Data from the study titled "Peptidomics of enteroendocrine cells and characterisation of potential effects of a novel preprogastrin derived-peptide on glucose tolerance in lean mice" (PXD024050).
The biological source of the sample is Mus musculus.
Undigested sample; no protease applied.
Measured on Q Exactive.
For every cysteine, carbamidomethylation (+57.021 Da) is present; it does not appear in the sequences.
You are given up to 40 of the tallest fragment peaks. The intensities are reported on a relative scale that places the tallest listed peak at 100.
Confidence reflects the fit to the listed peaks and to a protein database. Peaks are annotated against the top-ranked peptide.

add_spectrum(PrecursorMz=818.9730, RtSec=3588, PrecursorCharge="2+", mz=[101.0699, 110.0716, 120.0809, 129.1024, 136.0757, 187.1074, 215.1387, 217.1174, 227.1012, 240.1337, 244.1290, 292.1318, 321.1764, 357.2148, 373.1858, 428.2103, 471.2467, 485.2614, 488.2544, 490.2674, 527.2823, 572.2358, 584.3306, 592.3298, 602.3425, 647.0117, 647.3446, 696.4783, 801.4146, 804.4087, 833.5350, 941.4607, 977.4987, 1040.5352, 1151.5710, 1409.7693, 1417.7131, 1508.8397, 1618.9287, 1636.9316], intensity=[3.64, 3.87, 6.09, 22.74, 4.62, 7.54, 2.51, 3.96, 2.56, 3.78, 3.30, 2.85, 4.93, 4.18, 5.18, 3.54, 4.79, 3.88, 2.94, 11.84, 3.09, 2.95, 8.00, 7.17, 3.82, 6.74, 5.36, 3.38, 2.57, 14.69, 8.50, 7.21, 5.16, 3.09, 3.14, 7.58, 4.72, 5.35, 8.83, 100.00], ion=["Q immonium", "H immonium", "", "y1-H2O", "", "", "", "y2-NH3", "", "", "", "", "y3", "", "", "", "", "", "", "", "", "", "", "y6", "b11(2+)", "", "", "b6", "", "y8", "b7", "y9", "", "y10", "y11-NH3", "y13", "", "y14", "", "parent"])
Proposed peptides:
* KVLKQVHPDTGISSK - 0.99
Calculated mass: 1635.9308 Da
Precursor error: +0.4 ppm
Explained intensity: 63%
Bond coverage: 8 of 14
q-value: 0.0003